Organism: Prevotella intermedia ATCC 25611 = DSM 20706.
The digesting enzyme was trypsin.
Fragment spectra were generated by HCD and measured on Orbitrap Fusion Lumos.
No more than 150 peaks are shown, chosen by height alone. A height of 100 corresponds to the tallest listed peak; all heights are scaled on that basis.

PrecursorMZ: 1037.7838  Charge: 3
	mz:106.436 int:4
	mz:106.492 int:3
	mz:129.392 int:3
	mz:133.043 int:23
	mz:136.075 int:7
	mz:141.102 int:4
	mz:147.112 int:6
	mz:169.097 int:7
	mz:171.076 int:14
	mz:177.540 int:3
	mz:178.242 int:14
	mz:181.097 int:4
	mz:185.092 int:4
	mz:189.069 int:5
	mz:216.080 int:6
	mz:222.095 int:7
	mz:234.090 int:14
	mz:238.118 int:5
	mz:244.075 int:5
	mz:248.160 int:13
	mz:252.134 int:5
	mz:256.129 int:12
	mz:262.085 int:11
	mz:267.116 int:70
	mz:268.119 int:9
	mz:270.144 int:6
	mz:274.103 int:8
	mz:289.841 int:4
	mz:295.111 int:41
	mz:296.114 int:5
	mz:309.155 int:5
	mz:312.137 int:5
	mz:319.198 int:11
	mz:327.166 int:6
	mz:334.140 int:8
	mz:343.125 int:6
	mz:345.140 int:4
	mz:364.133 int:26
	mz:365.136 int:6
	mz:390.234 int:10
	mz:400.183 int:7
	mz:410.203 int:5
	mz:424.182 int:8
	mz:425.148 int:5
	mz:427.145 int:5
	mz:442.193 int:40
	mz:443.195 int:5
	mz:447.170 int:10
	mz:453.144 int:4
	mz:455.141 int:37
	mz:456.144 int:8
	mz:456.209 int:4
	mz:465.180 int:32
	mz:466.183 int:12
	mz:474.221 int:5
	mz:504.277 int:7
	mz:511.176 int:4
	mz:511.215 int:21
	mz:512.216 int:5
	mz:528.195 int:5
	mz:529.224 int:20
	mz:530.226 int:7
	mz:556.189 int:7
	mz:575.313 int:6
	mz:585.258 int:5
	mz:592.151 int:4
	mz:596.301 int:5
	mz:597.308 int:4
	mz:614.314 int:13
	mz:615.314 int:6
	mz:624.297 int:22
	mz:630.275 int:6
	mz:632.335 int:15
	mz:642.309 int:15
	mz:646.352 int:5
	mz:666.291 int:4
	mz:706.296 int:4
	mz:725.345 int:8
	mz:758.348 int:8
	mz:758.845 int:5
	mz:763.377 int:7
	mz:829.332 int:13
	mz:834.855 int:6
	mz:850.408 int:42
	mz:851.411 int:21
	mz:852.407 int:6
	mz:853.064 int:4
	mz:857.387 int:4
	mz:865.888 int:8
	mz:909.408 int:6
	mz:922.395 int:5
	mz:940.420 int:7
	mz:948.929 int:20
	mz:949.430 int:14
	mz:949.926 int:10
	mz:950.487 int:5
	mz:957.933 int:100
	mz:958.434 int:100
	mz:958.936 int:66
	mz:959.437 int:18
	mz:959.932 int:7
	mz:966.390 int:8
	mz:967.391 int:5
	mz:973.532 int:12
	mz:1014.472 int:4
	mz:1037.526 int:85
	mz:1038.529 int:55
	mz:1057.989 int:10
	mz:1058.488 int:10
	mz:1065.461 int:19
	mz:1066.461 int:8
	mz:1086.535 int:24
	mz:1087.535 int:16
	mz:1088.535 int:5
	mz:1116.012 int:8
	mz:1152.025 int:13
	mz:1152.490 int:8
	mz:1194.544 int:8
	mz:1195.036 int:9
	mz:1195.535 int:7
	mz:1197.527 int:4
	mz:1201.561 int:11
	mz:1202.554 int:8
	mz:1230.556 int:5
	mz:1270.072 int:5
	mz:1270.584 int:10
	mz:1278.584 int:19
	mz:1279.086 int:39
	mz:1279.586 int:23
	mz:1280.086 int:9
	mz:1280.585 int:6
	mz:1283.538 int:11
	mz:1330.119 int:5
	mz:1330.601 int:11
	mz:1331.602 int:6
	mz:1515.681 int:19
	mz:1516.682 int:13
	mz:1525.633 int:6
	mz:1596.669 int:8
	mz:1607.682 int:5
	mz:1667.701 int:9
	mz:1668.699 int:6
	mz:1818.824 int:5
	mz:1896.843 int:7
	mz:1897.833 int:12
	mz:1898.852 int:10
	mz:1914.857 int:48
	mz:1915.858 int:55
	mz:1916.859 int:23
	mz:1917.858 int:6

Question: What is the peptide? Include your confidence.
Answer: MYC[+57.0215]TPASADSIPSSQGQEDHVSMGANAATK (99%)

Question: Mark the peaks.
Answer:
ion	m/z
imm. C(cam)	133.04
imm. Y	136.08
int. PA-CO	141.10
y1	147.11
int. PA	169.10
int. PS	185.09
int. MG	189.07
int. C[+57.0215]T-CO	234.09
int. PAS-H2O	238.12
int. C[+57.0215]T-H2O	244.08
y2	248.16
int. TPA-H2O	252.13
int. PAS	256.13
int. C[+57.0215]T	262.09
a2	267.12
a2 isotope	268.12
int. TPA	270.14
int. SAD	274.10
b2	295.11
b2 isotope	296.11
y3	319.20
int. PASA	327.17
int. ASAD	345.14
y4	390.23
int. PSSQ	400.18
int. YC[+57.0215]T	425.15
a3	427.15
int. PASAD	442.19
int. PASAD isotope	443.20
b3	455.14
b3 isotope	456.14
y5	504.28
a4	528.20
int. PASADS	529.22
int. PASADS isotope	530.23
b4	556.19
y6	575.31
int. PSSQGQ	585.26
y7	632.34
y15++	758.35
y15++ isotope	758.85
y8	763.38
y9	850.41
y9 isotope	851.41
y9 2nd isotope	852.41
y17++	865.89
y18++	909.41
y19-H2O++	948.93
y19-H2O++ isotope	949.43
y19-H2O++ 2nd isotope	949.93
y19++	957.93
y19++ isotope	958.43
y19++ 2nd isotope	958.94
y19++ 3rd isotope	959.44
y20++	1014.47
y21++	1057.99
y21++ isotope	1058.49
y11	1086.54
y11 isotope	1087.54
y11 2nd isotope	1088.54
y24++	1194.54
y24++ isotope	1195.04
y24++ 2nd isotope	1195.54
y12	1201.56
y12 isotope	1202.55
y26-NH3++	1270.07
y26-NH3++ isotope	1270.58
y26++	1278.58
y26++ isotope	1279.09
y26++ 2nd isotope	1279.59
y26++ 3rd isotope	1280.09
y13	1330.60
y13 isotope	1331.60
y15	1515.68
y15 isotope	1516.68
b15	1596.67
y19-H2O	1896.84
y19-NH3	1897.83
y19-NH3 isotope	1898.85
y19	1914.86
y19 isotope	1915.86
y19 2nd isotope	1916.86
y19 3rd isotope	1917.86